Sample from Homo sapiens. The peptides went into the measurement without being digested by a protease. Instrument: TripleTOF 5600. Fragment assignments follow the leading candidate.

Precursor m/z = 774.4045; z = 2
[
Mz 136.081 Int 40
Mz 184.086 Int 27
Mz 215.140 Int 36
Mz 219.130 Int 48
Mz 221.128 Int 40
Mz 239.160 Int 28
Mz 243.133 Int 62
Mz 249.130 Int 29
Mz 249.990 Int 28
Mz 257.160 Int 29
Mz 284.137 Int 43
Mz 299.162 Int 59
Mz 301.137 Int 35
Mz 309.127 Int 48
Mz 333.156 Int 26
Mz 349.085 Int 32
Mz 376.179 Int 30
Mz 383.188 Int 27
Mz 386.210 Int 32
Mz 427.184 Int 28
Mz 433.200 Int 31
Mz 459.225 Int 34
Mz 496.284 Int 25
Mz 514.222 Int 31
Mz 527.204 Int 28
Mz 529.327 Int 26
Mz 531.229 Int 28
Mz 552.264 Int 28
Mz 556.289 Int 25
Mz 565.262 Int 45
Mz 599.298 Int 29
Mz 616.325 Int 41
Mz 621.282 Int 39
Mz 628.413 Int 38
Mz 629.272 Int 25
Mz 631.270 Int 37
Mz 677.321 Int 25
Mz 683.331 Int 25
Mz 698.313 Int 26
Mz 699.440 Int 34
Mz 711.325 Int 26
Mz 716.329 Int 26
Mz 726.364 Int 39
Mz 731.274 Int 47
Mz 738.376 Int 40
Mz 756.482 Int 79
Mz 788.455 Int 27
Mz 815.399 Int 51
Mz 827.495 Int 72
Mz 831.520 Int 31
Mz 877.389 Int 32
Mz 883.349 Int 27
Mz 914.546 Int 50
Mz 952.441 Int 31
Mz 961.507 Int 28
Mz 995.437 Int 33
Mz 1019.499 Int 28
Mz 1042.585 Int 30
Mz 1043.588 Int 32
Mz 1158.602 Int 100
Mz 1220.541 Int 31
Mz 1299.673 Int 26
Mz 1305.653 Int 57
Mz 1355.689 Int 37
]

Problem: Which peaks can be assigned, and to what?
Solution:
- y5+, 628.413
- y6+, 699.440
- y7+, 756.482
- y8+, 827.495
- y9+, 914.546
- y10+, 1043.588
- y11+, 1158.602
- b2+, 243.133
- a2+, 215.140

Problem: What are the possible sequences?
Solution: IEFDESAGAVLRIQ
ID confidence: 0.99